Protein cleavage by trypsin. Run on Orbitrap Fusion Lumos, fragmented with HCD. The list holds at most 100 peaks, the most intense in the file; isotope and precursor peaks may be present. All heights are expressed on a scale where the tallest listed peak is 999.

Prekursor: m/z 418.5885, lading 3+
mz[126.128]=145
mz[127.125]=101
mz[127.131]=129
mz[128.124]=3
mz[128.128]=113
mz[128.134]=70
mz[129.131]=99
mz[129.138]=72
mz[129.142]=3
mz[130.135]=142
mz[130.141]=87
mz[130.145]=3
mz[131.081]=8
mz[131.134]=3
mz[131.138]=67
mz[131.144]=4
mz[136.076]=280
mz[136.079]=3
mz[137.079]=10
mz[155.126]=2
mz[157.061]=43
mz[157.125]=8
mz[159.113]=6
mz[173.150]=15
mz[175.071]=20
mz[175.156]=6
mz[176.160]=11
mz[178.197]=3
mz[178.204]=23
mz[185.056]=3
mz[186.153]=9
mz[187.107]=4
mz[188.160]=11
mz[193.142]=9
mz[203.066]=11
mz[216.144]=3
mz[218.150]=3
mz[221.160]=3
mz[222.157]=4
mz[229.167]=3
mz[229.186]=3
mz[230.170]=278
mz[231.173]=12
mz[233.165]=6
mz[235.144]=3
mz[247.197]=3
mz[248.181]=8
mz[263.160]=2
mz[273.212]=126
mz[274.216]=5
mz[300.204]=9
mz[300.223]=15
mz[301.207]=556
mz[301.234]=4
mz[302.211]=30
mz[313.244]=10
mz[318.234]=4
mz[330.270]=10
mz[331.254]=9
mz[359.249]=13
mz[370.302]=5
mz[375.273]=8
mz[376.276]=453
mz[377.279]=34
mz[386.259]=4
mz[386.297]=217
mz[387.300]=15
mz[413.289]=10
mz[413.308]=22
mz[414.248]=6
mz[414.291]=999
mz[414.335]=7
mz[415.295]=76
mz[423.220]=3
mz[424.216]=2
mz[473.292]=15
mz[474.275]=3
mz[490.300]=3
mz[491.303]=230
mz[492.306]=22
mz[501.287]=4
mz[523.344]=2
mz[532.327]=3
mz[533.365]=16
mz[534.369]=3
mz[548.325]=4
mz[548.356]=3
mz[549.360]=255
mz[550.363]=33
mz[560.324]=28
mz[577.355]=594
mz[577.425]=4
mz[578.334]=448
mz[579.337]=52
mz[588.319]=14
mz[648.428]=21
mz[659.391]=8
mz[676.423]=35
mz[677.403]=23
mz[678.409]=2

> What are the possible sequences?
(+229.16)-ALYVSDK(+229.16)
Conf.: 99%

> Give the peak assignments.
376.276 → y1
491.303 → y2
578.334 → y3
677.403 → y4
301.207 → b1
414.291 → b2
577.355 → b3
676.423 → b4
359.249 → y1-NH3
473.292 → y2-H2O
474.275 → y2-NH3
560.324 → y3-H2O
659.391 → y4-H2O
273.212 → a1
386.297 → a2
549.360 → a3
648.428 → a4
159.113 → int VS-CO
175.071 → int SD-CO
185.056 → int SD-H2O
187.107 → int VS
203.066 → int SD
136.076 → Imm-Y
230.170 → intact tag
126.128 → tag reporter
127.125 → tag reporter
127.131 → tag reporter
128.124 → tag reporter
128.128 → tag reporter
128.134 → tag reporter
129.131 → tag reporter
129.138 → tag reporter
129.142 → tag reporter
130.135 → tag reporter
130.141 → tag reporter
130.145 → tag reporter
131.134 → tag reporter
131.138 → tag reporter
131.144 → tag reporter
137.079 → Imm-Y isotope
231.173 → intact tag isotope
274.216 → a1 isotope
302.211 → b1 isotope
377.279 → y1 isotope
387.300 → a2 isotope
415.295 → b2 isotope
492.306 → y2 isotope
550.363 → a3 isotope
579.337 → y3 isotope
678.409 → y4 isotope

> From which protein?
Cytosolic 10-formyltetrahydrofolate dehydrogenase (Aldh1l1, Q8R0Y6), residues 846 to 852.

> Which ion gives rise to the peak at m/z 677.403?
m/z 677.403: y4, the last 4 residues (VSDK), charge 1+.

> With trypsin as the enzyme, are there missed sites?
No missed cleavages.

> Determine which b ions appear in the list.
b1, b2, b3 and b4.